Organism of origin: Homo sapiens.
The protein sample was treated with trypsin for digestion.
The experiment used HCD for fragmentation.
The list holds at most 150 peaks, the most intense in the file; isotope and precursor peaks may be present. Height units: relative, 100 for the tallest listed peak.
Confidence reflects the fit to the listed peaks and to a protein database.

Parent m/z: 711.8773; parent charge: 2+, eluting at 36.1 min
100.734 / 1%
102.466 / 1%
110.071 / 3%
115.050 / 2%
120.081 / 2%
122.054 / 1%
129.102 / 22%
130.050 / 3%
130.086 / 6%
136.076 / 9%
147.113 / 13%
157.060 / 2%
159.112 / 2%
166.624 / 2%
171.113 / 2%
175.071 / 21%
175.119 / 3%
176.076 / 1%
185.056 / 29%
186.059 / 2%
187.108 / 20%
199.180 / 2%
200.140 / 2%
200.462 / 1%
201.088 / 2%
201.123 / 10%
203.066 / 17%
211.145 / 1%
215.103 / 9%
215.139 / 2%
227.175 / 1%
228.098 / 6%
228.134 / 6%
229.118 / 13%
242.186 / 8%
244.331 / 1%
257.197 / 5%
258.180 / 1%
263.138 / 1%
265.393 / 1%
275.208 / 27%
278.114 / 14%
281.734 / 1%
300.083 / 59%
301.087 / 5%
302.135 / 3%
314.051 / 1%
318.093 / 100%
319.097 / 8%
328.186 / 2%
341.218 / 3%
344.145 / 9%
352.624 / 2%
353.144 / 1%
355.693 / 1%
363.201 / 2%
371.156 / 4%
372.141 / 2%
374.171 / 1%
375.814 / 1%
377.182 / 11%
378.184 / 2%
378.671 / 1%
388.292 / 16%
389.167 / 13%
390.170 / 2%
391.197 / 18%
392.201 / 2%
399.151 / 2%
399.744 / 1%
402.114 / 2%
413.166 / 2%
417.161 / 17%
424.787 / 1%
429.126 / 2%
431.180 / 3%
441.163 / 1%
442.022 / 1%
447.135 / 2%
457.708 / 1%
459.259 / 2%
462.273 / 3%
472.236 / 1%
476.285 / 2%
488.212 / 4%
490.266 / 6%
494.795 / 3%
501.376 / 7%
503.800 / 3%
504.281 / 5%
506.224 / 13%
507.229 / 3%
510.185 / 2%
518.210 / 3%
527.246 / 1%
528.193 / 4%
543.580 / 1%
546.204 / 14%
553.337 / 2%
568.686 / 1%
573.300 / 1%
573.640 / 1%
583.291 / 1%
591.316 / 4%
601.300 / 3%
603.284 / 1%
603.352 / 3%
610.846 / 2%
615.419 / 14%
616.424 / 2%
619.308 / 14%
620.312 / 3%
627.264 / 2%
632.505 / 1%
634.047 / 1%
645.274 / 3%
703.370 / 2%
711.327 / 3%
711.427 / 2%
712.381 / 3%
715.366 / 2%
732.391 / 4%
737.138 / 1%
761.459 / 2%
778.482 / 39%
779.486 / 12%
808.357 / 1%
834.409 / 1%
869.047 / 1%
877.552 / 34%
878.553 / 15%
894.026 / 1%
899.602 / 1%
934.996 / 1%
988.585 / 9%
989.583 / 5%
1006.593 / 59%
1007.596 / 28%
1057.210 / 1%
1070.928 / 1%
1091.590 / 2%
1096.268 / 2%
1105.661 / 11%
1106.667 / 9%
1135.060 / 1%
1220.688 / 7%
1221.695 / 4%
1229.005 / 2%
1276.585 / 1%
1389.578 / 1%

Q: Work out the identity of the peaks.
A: 147.113 -> y1+, 275.208 -> y2+, 388.292 -> y3+, 501.376 -> y4+, 615.419 -> y5+, 778.482 -> y6+, 877.552 -> y7+, 1006.593 -> y8+, 503.800 -> y8++, 1105.661 -> y9+, 553.337 -> y9++, 1220.688 -> y10+, 610.846 -> y10++, 203.066 -> b2+, 318.093 -> b3+, 417.161 -> b4+, 546.204 -> b5+, 645.274 -> b6+, 129.102 -> y1-H2O+, 130.086 -> y1-NH3+, 257.197 -> y2-H2O+, 258.180 -> y2-NH3+, 761.459 -> y6-NH3+, 988.585 -> y8-H2O+, 494.795 -> y8-H2O++, 185.056 -> b2-H2O+, 300.083 -> b3-H2O+, 399.151 -> b4-H2O+, 528.193 -> b5-H2O+, 627.264 -> b6-H2O+, 175.071 -> a2+, 389.167 -> a4+, 518.210 -> a5+, 703.370 -> precursor-NH3++, 187.108 -> int DV-CO, 199.180 -> int II-CO, 200.140 -> int NI-CO, 201.123 -> int VE-CO, 215.103 -> int DV, 227.175 -> int II, 228.134 -> int NI, 229.118 -> int VE, 242.186 -> int IK, 263.138 -> int VY, 278.114 -> int YN, 302.135 -> int SDV, 328.186 -> int VEV, 341.218 -> int NII, 344.145 -> int DVE, 377.182 -> int VYN, 391.197 -> int YNI, 431.180 -> int SDVE, 490.266 -> int VYNI, 504.281 -> int YNII, 506.224 -> int EVYN, 136.076 -> imm Y, 176.076 -> a2+ M+1, 186.059 -> b2-H2O+ M+1, 301.087 -> b3-H2O+ M+1, 319.097 -> b3+ M+1, 378.184 -> int VYN M+1, 390.170 -> a4+ M+1, 392.201 -> int YNI M+1, 507.229 -> int EVYN M+1, 616.424 -> y5+ M+1, 779.486 -> y6+ M+1, 878.553 -> y7+ M+1, 989.583 -> y8-H2O+ M+1, 1007.596 -> y8+ M+1, 1106.667 -> y9+ M+1, 1221.695 -> y10+ M+1

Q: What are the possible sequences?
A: DSDVEVYNIIKK (0.99)

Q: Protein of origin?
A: Serine hydroxymethyltransferase, cytosolic (SHMT1, P34896), residues 28 to 39.

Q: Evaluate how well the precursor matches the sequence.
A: Referenced to the computed m/z of 711.8774, the error is -0.1 ppm.